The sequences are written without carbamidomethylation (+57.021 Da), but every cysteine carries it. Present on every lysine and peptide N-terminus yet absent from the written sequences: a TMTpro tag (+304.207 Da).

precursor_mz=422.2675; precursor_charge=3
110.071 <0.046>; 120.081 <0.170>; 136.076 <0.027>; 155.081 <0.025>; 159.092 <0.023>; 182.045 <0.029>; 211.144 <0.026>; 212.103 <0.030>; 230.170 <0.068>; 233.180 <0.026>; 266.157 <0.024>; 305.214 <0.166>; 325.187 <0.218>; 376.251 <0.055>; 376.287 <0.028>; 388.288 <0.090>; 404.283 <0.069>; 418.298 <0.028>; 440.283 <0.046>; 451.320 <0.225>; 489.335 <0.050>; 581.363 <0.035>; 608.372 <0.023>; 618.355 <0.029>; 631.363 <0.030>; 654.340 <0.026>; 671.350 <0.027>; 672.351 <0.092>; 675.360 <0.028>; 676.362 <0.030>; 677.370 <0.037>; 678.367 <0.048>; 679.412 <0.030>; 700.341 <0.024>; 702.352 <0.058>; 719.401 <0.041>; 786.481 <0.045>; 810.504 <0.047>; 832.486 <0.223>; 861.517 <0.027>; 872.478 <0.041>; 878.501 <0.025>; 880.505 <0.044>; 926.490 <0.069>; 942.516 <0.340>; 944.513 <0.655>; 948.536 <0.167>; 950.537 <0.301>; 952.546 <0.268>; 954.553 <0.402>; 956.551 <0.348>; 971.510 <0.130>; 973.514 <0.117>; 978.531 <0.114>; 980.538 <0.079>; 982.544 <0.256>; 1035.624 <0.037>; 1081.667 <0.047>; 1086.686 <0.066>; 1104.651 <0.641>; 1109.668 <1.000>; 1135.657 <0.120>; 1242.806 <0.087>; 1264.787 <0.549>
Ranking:
* LGQGPGK (moderate, 75%)
* none of these (very weak, 25%)
Fragment annotation:
- 305.214: whole tag
- 418.298: b1
- 451.320: y1
- 1264.787: parent

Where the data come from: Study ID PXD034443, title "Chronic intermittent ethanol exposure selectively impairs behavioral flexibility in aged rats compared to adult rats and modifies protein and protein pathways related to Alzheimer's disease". Biological source: Rattus norvegicus. Conditions of this sample: material: hippocampus; time: young adult (8 weeks old at start); tmt mix: ethanol gavage and water gavage rats; fraction: 23. The proteins had been digested by trypsin. MS/MS acquired on Q Exactive HF.